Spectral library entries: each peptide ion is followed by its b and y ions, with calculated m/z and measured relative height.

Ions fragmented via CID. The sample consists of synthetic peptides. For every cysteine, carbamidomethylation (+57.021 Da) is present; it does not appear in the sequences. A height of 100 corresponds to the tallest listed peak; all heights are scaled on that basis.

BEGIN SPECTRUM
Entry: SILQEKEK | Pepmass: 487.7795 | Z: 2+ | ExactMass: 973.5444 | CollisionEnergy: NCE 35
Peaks
147.113 ... 2 [y1]
201.123 ... 24 [b2]
267.150 ... 1 [y4++]
276.155 ... 5 [y2]
314.207 ... 7 [b3]
331.179 ... 2 [y5++]
350.205 ... 1 [b6++]
387.721 ... 93 [y6++]
404.250 ... 16 [y3]
442.266 ... 3 [b4]
444.263 ... 8 [y7++]
533.293 ... 18 [y4]
571.309 ... 7 [b5]
661.352 ... 37 [y5]
699.404 ... 3 [b6]
774.436 ... 100 [y6]
828.446 ... 14 [b7]
887.520 ... 1 [y7]
END SPECTRUM

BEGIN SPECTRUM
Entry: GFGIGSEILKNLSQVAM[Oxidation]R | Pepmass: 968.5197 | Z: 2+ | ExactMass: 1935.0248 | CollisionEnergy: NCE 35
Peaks
322.154 ... 3 [y2]
375.203 ... 2 [b4]
393.191 ... 9 [y3]
432.224 ... 4 [b5]
492.260 ... 11 [y4]
519.256 ... 2 [b6]
531.790 ... 1 [y9++]
558.806 ... 2 [b11++]
588.332 ... 1 [y10++]
615.348 ... 1 [b12++]
620.318 ... 14 [y5]
648.299 ... 7 [b7]
658.864 ... 2 [b13++]
707.350 ... 31 [y6]
709.395 ... 6 [y12++]
752.911 ... 10 [y13++]
761.383 ... 21 [b8]
772.428 ... 9 [b15++]
781.422 ... 22 [y14++]
807.946 ... 4 [b16++]
820.435 ... 28 [y7]
837.964 ... 12 [y15++]
866.475 ... 32 [y16++]
874.467 ... 24 [b9]
881.464 ... 3 [b17++]
934.477 ... 100 [y8]
940.009 ... 15 [y17++]
1002.562 ... 14 [b10]
1062.572 ... 76 [y9]
1116.605 ... 15 [b11]
1175.656 ... 60 [y10]
1229.689 ... 30 [b12]
1288.741 ... 33 [y11]
1316.721 ... 12 [b13]
1417.783 ... 7 [y12]
1444.779 ... 20 [b14]
1504.815 ... 6 [y13]
1543.848 ... 30 [b15]
1561.837 ... 20 [y14]
1614.885 ... 11 [b16]
1674.921 ... 1 [y15]
1761.920 ... 7 [b17]
END SPECTRUM

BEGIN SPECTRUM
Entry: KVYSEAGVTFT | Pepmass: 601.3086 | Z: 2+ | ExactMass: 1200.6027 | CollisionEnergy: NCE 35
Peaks
228.171 ... 1 [b2]
267.134 ... 14 [y2]
304.158 ... 1 [b5++]
368.182 ... 24 [y3]
368.187 ... 24 [b7++]
391.234 ... 7 [b3]
417.721 ... 1 [b8++]
467.250 ... 2 [y4]
468.245 ... 7 [b9++]
478.266 ... 3 [b4]
524.271 ... 16 [y5]
541.779 ... 14 [b10++]
595.309 ... 1 [y6]
607.309 ... 4 [b5]
678.346 ... 14 [b6]
724.351 ... 2 [y7]
735.367 ... 4 [b7]
811.383 ... 8 [y8]
834.436 ... 100 [b8]
935.483 ... 40 [b9]
974.447 ... 3 [y9]
1073.515 ... 1 [y10]
1082.552 ... 13 [b10]
END SPECTRUM

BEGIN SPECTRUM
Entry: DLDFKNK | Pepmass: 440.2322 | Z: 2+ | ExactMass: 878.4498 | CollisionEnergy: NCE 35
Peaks
147.113 ... 4 [y1]
229.118 ... 19 [b2]
261.156 ... 9 [y2]
268.663 ... 5 [y4++]
310.158 ... 1 [b5++]
326.177 ... 14 [y5++]
344.145 ... 21 [b3]
367.179 ... 1 [b6++]
382.719 ... 100 [y6++]
389.251 ... 7 [y3]
491.214 ... 6 [b4]
536.319 ... 31 [y4]
619.309 ... 3 [b5]
651.346 ... 73 [y5]
733.352 ... 8 [b6]
764.430 ... 2 [y6]
END SPECTRUM